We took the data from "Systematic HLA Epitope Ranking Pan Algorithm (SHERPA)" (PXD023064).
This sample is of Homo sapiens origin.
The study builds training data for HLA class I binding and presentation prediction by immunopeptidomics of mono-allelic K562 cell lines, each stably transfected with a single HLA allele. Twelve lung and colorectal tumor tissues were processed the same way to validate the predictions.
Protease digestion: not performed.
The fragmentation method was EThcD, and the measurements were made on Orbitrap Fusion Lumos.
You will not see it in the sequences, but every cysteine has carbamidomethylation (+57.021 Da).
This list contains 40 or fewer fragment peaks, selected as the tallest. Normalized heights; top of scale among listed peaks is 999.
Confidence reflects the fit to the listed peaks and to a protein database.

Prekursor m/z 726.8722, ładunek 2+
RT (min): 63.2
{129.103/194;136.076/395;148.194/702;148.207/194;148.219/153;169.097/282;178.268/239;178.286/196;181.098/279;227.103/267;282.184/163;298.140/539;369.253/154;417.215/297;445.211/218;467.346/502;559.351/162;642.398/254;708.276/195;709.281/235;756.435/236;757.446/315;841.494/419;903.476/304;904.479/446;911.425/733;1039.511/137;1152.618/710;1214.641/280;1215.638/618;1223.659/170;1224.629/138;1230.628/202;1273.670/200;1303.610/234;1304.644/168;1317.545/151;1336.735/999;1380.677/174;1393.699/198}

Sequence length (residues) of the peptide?
It has 12 residues.

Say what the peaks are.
{"559.351": "y5", "642.398": "z6", "756.435": "z7", "903.476": "z8", "1273.670": "z11", "181.098": "c1", "911.425": "c7", "1039.511": "c8", "1152.618": "c9", "1223.659": "c10", "1336.735": "c11", "757.446": "z7+H", "904.479": "z8+H", "136.076": "imm Y"}

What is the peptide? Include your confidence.
YQELM[+15.9949]NVKLALD 0.99

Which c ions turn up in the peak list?
c1, c7, c8, c9, c10 and c11.

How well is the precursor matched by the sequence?
Calculation gives m/z 726.8738, hence an error of -2.2 ppm.